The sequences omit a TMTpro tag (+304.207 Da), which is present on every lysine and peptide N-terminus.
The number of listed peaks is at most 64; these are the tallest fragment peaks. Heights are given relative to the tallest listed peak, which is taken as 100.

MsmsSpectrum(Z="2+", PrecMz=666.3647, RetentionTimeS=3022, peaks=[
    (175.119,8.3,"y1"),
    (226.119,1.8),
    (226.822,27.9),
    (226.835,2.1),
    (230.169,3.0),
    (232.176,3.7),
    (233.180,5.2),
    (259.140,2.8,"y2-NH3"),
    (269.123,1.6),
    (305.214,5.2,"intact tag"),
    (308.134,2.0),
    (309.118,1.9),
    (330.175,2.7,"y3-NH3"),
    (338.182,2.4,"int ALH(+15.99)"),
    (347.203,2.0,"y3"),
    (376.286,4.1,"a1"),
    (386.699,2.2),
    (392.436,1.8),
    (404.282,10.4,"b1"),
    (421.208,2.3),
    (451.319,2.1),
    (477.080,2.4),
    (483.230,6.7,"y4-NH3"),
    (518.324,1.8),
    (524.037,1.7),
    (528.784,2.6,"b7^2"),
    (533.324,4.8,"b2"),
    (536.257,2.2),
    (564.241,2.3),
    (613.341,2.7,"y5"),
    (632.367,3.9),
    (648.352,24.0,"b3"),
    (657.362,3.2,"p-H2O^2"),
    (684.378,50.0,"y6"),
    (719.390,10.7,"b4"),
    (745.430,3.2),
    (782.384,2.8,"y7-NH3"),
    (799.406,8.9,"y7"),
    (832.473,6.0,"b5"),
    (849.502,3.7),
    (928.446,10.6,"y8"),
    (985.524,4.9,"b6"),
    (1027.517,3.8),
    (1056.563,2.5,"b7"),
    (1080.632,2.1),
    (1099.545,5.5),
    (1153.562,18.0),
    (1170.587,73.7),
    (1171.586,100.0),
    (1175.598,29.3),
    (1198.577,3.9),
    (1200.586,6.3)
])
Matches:
1) VEDALH(+15.99)ATR | high
Mods: oxidation on H6
Theoretical neutral mass: 1330.7166 Da
Bond coverage: 8 of 8
Neutral mass: 1330.715 Da
Order taken from the database: none

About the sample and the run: Digestion was done with trypsin. These spectra were measured on Orbitrap Fusion Lumos.